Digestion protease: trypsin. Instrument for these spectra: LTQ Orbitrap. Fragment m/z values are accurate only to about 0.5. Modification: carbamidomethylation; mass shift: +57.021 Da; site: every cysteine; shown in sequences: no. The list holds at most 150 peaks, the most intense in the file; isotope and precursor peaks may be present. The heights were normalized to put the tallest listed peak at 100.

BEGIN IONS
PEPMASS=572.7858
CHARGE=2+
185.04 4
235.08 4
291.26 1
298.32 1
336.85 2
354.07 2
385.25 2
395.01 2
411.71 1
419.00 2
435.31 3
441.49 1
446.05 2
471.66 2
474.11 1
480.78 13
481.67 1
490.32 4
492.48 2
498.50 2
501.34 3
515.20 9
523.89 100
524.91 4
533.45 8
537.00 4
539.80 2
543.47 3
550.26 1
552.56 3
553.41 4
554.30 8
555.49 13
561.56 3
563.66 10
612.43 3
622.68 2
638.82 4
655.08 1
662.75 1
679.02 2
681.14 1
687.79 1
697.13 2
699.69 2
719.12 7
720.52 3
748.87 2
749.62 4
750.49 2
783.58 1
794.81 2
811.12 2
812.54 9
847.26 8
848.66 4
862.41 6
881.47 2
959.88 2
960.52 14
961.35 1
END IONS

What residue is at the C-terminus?
Phenylalanine, symbol F.

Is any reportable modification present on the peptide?
Yes, the peptide is modified: phosphorylation on S9.

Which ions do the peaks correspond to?
533.45 = y4 | 847.26 = y7 | 960.52 = y8 | 480.78 = y8++ | 185.04 = b2 | 555.49 = b5 | 612.43 = b6 | 812.54 = b8 | 235.08 = y2-H3PO4 | 435.31 = y4-H3PO4 | 515.20 = y4-H2O | 749.62 = y7-H3PO4 | 862.41 = y8-H3PO4 | 881.47 = b9-H3PO4 | 523.89 = prec-H3PO4++ | 563.66 = prec-H2O++ | 961.35 = y8 iso1

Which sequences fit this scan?
#1 ALLKEGSLS[+79.9663]F (0.95)

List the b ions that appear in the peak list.
b2, b5, b6 and b8.

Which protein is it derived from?
Protein PSK SIMULATOR 3 (PSI3, P0DO24), residues 640 to 649 (other genes whose proteins hold it: 1).